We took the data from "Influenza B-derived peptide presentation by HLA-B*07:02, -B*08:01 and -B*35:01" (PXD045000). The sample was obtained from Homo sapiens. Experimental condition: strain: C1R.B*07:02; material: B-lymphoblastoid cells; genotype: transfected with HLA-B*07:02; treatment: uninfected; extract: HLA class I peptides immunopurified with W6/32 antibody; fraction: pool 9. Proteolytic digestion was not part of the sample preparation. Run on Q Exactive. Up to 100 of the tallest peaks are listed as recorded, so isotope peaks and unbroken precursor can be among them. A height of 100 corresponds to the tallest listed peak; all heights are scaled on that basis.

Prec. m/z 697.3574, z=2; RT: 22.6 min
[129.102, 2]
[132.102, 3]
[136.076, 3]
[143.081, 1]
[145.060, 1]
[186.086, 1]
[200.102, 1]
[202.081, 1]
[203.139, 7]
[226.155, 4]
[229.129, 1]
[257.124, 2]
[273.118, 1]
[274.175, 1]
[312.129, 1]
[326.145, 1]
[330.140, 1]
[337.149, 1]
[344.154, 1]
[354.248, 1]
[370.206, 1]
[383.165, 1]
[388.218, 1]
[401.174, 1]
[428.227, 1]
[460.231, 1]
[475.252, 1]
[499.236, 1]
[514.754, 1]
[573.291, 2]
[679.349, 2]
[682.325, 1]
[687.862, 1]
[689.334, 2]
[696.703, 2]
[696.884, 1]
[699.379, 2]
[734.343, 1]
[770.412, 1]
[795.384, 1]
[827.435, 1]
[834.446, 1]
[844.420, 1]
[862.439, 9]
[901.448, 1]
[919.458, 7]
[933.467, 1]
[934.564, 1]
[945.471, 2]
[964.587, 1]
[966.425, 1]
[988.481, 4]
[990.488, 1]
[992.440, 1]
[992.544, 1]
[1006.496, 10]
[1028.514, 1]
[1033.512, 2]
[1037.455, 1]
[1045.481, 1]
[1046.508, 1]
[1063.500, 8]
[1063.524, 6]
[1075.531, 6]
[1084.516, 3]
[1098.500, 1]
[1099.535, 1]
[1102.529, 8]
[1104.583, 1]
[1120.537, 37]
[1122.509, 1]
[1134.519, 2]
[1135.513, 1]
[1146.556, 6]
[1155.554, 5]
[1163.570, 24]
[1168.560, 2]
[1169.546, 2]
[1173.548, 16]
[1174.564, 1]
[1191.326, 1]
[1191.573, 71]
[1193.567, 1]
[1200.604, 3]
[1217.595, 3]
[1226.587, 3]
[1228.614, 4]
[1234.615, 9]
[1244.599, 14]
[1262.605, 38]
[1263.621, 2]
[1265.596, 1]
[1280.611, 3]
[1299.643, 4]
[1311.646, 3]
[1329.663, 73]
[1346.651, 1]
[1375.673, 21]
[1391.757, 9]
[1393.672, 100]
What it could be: {"KPKGSSGGYGSGGAAL": "99%"}
Modifications: none
Calculated mass: 1392.6997 Da
Precursor mass error: +0.4 ppm
Explained intensity: 42%
Backbone bonds with an ion: 11 of 15
Organism: Homo sapiens
Measured neutral mass: 1392.700 Da
Order not fixed by the main ion series: G4-G8
Ions assigned:
- y(1), 132.102
- y(2), 203.139
- y(3), 274.175
- y(5), 388.218
- y(6), 475.252
- y(14), 1168.560
- y(15), 1265.596
- b(2), 226.155
- b(3), 354.248
- b(8), 699.379
- b(9), 862.439
- b(10), 919.458
- b(10)^2, 460.231
- b(11), 1006.496
- b(12), 1063.524
- b(13), 1120.537
- b(14), 1191.573
- b(15), 1262.605
- y(9)-18, 734.343
- b(9)-18, 844.420
- b(10)-18, 901.448
- b(11)-18, 988.481
- b(13)-18, 1102.529
- b(15)-18, 1244.599
- a(9), 834.446
- a(15), 1234.615
- internal-AA, 143.081
- internal-GS, 145.060
- internal-GGA, 186.086
- internal-GAA, 200.102
- internal-SGG, 202.081
- internal-GGAA, 257.124
- internal-SGGA, 273.118
- internal-PKGS, 370.206
- imm Y, 136.076